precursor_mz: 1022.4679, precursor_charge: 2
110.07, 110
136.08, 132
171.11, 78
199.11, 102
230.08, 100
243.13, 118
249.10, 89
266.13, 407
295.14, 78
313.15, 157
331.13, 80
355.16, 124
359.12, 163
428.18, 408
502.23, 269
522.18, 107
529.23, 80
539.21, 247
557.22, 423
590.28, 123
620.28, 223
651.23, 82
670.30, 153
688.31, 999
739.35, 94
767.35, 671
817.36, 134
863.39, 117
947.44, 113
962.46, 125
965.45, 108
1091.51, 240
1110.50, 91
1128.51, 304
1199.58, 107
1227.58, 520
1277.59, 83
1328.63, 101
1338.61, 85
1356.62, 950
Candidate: HQPQEFPTYVEPTNDEI (very likely, 90%)
Modified residues: none
Mass error: -0.4 ppm
Bonds covered: 7 of 16
Stretches of unproven order: H1-Q2, P3-E5, P7-T8, P12-I17
Identified fragments:
y6 688.31
b11 1356.62
b6 767.35
b10 1227.58
int PTNDE 557.22
int PTND 428.18
b2 266.13
b9 1128.51
int PQEF 502.23
b5 620.28
int NDE 359.12
y6-18 670.30
y7 817.36
imm. Y 136.08
int PQE 355.16
int PTYVE 590.28
y2-18 243.13
b8-18 947.44
imm. H 110.07
b8 965.45
a10 1199.58
int PT 199.11
a11 1328.63
int ND 230.08
a6 739.35
b9-18 1110.50
b2-17 249.10
b11-18 1338.61
y11 1277.59
int TND 331.13

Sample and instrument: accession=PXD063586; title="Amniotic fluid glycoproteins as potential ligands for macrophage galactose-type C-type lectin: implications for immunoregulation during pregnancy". The sample comes from Homo sapiens. Proteolysis: trypsin. MS/MS acquired on Orbitrap Exploris 480.